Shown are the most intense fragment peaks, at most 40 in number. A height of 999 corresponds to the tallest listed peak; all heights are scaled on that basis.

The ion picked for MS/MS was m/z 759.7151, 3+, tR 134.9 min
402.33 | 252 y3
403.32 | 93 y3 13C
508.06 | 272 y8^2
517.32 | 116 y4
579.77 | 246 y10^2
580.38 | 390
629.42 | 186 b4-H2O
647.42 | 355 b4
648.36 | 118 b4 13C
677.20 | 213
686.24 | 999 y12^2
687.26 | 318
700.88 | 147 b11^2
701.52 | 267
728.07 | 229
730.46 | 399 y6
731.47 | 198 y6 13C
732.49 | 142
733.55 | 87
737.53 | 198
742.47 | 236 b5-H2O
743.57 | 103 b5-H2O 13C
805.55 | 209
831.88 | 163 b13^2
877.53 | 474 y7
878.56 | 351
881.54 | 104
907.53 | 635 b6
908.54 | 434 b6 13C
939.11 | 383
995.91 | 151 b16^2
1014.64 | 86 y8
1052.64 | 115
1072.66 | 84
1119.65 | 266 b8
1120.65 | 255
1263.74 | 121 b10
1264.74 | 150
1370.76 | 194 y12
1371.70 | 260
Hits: {"[TMT6plex]-AC[Carbamidomethyl]VSIFPDSGHFNVDNIR": 0.99}
Calculated monoisotopic mass: 2276.1211 Da; Mass error: +1.0 ppm; Source protein: T-complex protein 1 subunit theta (CCT8, P50990); Residues: 186-203; Cleavage: one end was not made by the enzyme

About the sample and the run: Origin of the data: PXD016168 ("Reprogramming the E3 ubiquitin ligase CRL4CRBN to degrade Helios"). Source species: Homo sapiens. The sample: run type: fraction series; strain: Jurkat; material: cells; health: T-cell acute lymphoblastic leukemia cell line; time: 4 hours; tmt channels: vehicle (DMSO) x3, ALV1 1 µM, ALV2 1 µM; fraction: 17. Digested with trypsin. Fragmentation by CID; spectra measured on Orbitrap Fusion Lumos. The fragment scans are low resolution (about ±0.5 m/z).